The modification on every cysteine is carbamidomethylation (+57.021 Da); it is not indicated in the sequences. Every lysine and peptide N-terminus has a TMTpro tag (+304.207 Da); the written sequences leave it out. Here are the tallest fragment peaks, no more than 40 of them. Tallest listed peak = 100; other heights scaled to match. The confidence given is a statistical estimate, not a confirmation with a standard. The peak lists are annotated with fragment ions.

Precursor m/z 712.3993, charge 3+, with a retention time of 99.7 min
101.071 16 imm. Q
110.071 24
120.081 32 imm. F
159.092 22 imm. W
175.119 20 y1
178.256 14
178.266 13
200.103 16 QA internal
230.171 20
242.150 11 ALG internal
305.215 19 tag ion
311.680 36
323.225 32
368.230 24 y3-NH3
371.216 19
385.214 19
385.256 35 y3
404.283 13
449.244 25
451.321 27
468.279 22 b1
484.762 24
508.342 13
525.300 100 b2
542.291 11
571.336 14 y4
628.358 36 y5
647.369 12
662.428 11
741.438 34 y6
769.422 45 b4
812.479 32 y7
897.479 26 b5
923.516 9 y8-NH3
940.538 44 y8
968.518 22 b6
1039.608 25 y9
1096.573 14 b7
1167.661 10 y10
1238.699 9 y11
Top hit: YGPFQAQVQALGWPLR
Conf.: very strong
Theoretical neutral mass: 2134.1648 Da; Precursor mass error: +5.3 ppm; Bond coverage: 13 of 15; Taxon: Mus musculus; Order not shown by the fragments: P3-F4, P14-L15

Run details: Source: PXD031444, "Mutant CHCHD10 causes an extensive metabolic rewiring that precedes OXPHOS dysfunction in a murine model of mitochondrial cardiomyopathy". The sample material stems from Mus musculus. Sample details: material: heart. Enzyme used for proteolysis: trypsin. Run on Orbitrap Fusion Lumos, fragmented with HCD.